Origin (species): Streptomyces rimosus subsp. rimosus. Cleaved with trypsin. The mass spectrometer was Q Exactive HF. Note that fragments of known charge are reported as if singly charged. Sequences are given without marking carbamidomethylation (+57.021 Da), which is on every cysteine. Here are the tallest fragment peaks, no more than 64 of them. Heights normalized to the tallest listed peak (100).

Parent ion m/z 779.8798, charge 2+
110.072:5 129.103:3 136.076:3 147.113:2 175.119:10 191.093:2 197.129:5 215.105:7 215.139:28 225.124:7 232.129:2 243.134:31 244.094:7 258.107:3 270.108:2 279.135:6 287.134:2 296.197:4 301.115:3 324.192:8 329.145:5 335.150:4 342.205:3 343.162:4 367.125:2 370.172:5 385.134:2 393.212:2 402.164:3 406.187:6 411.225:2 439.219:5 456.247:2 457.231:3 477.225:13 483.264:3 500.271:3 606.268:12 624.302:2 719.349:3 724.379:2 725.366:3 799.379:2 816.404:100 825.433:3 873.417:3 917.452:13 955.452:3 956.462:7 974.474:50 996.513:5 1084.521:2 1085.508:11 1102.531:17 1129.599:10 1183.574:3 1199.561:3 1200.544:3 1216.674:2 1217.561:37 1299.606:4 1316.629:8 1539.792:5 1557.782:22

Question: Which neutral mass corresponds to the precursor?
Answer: 1557.745 Da, obtained as 2 × (m/z − 1.00728).

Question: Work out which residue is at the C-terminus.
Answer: Arginine, written R.

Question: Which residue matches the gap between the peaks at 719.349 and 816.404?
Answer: The interval measures 97.055 and matches proline (P), residue mass 97.053.

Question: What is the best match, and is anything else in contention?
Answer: ELVDQGTPIEAACR (0.99)

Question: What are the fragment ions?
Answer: y1 at 175.119, y2 at 335.150, y3 at 406.187, y4 at 477.225, y5 at 606.268, y6 at 719.349, y7 at 816.404, y8 at 917.452, y9 at 974.474, y10 at 1102.531, y11 at 1217.561, y12 at 1316.629, b2 at 243.134, b3 at 342.205, b4 at 457.231, y7-NH3 at 799.379, y9-H2O at 956.462, y10-H2O at 1084.521, y10-NH3 at 1085.508, y11-NH3 at 1200.544, y12-NH3 at 1299.606, b2-H2O at 225.124, b3-H2O at 324.192, b4-H2O at 439.219, b6-H2O at 624.302, a2 at 215.139, int(VD) at 215.105, int(DQ) at 244.094, int(QGT) at 287.134, int(DQG) at 301.115, int(VDQ) at 343.162, int(DQGT) at 402.164, int(PIEA) at 411.225, int(LVDQ) at 456.247

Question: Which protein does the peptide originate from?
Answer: Heat shock protein HspR (hspR3, A0ABY3ZF99), residues 68 to 81.